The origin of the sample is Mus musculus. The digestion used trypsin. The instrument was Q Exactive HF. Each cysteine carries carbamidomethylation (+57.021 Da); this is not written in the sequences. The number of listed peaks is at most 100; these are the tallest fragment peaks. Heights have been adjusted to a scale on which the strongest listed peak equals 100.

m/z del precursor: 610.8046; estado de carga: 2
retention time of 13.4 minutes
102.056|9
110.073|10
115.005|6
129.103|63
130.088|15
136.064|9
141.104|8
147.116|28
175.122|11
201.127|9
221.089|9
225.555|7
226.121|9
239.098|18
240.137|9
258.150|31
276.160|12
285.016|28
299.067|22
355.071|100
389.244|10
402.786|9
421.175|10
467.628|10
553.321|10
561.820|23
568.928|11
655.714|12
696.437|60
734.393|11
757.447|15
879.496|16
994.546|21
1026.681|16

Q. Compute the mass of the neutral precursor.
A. 1219.595 Da, where the mass equals 2 times (m/z − 1.00728).

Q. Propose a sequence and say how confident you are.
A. KDGGS[+79.9663]PPLLEK [99%]

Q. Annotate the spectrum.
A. {"147.12": "y1", "276.16": "y2", "389.24": "y3", "696.44": "y6", "129.10": "y1-H2O", "130.09": "y1-NH3", "879.50": "y9-H3PO4", "226.12": "b2-H2O", "734.39": "b8-H3PO4", "561.82": "parent-H3PO4++", "102.06": "imm(E)"}

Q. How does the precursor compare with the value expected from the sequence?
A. Error in ppm: +7.9 (calculated m/z 610.7998).

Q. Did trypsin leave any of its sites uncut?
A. Yes, 1; the enzyme did not cut after K1.